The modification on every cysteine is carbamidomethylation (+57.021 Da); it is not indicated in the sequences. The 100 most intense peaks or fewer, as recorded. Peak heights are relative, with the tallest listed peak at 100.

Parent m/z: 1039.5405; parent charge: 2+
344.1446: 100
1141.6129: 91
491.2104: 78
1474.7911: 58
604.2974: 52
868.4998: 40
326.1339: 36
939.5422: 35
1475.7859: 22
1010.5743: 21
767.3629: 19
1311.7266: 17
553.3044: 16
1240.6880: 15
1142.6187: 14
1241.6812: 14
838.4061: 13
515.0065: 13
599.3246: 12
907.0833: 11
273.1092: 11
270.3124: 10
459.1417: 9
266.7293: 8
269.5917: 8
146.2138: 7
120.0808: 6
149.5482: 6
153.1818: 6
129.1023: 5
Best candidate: (+42.01)-ETAFIYAVMAAGLVHSVTR
Confidence: near certain, 99%
Other contenders: n/a
Mods: acetylation on the N-terminus | Molecular formula: C94H148N24O27S | Calculated monoisotopic mass: 2077.0666 Da | Mass error: -0.1 ppm | Source protein: Protein Wnt-16 (WNT16, Q9UBV4) | Protein positions: 119-137 | Species: Homo sapiens | Order taken from the database: E1-T2, G12-V14, H15-R19
Annotation:
  120.08 Imm-F
  273.11 b2
  326.13 b3-H2O
  344.14 b3
  491.21 b4
  599.32 y5
  604.30 b5
  767.36 b6
  838.41 b7
  868.50 y8
  939.54 y9
  1010.57 y10
  1141.61 y11
  1142.62 y11 13C
  1240.69 y12
  1241.68 y12 13C
  1311.73 y13
  1474.79 y14
  1475.79 y14 13C

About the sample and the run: Organism(s): Homo sapiens. The digestion used trypsin. These are HCD spectra.